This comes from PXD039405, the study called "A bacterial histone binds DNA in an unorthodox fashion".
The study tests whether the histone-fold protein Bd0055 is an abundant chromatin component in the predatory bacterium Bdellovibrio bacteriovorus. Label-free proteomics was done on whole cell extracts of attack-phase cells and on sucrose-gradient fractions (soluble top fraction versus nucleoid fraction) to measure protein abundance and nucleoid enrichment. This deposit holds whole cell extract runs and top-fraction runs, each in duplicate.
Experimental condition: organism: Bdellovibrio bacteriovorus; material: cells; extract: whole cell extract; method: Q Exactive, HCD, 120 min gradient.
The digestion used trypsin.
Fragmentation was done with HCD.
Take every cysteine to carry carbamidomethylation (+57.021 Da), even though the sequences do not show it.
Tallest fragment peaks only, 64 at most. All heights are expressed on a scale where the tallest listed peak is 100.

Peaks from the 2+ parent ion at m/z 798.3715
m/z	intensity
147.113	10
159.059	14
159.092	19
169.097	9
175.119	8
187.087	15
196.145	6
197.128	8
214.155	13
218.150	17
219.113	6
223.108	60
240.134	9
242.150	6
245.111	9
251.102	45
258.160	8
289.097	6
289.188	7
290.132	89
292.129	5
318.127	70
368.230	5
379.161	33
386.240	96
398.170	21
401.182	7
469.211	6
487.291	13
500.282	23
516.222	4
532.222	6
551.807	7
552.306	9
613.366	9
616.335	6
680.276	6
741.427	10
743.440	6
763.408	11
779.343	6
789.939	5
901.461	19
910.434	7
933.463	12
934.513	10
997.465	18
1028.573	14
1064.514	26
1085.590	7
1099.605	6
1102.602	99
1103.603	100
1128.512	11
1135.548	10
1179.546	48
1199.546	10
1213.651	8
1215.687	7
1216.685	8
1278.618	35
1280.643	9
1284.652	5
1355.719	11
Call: MWVDYCQLNPAAK (0.99)
Share of listed intensity explained: 45% | Cleavages seen: 11 of 12 | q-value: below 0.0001 | Source protein: 2-oxoadipate dioxygenase/decarboxylase (B9G79_07120, A0A1Z3N7B6) | Position in protein: 11-23
Annotation: 147.113: y1, 159.092: W immonium, 169.097: int PA, 214.155: int QL-CO, 218.150: y2, 240.134: int PAA, 242.150: int QL, 289.097: int CQ, 289.188: y3, 290.132: a2, 318.127: b2, 368.230: y4-H2O, 386.240: y4, 401.182: int WVD, 500.282: y5, 516.222: int CQLN, 532.222: b4, 613.366: y6, 741.427: y7, 901.461: y8, 1064.514: y9, 1179.546: y10, 1278.618: y11
Another precursor seems to contribute: SYQIPAGTNGLFVAR, charge 2, m/z 797.42; its peaks: 175.119: y1, 251.102: b2, 379.161: b3, 934.513: y9, 1102.602: y11, 1215.687: y12